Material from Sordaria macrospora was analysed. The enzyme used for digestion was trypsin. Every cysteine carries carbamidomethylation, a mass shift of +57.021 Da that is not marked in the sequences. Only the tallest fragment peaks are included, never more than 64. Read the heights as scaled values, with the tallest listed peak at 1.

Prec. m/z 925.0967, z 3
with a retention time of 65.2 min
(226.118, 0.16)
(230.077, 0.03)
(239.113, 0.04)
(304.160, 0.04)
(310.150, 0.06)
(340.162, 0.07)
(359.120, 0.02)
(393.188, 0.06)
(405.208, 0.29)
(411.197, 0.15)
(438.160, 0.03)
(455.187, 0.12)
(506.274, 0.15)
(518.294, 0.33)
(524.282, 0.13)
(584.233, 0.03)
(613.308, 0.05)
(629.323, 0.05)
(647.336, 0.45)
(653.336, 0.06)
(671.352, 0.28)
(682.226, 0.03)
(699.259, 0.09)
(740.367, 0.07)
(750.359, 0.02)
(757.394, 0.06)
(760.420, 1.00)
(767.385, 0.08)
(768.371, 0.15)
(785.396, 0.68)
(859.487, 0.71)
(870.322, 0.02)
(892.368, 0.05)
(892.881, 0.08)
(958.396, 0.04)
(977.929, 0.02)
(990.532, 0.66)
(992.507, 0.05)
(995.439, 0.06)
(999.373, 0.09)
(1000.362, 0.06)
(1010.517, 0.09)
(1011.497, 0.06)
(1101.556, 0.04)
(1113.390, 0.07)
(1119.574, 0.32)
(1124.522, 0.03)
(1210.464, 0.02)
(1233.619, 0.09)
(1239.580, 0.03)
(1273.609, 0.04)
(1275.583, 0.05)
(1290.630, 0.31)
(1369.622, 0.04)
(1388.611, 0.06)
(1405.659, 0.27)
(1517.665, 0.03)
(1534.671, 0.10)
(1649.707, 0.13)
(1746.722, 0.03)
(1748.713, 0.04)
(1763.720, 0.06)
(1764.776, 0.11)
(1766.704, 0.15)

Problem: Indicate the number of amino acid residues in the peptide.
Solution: Its length is 24 residues.

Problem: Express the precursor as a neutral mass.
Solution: 2772.268 Da, from (m/z − 1.00728) × 3.

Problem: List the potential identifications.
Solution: ATHTLFNPQNDEDGNEMVLEITER - confident

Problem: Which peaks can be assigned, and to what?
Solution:
304.16	y2
405.21	y3
518.29	y4
647.34	y5
760.42	y6
859.49	y7
990.53	y8
1119.57	y9
1233.62	y10
1290.63	y11
1405.66	y12
1649.71	y14
310.15	b3
411.20	b4
524.28	b5
671.35	b6
785.40	b7
1010.52	b9
1239.58	b11
892.37	b16^2
629.32	y5-H2O
1101.56	y9-H2O
1273.61	y11-NH3
1388.61	y12-NH3
1517.67	y13-NH3
1746.72	y15-NH3
393.19	b4-H2O
506.27	b5-H2O
653.34	b6-H2O
767.39	b7-H2O
768.37	b7-NH3
992.51	b9-H2O
1766.70	b16-NH3
757.39	a7
226.12	internal-PQ
230.08	internal-ND
239.11	internal-TH
340.16	internal-THT
359.12	internal-NDE
455.19	internal-PQND
584.23	internal-PQNDE
699.26	internal-PQNDED

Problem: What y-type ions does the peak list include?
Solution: y2, y3, y4, y5, y6, y7, y8, y9, y10, y11, y12 and y14.

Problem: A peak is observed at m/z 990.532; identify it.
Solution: The annotation at m/z 990.532 is y8, which stands for the last 8 residues (MVLEITER), charge 1+.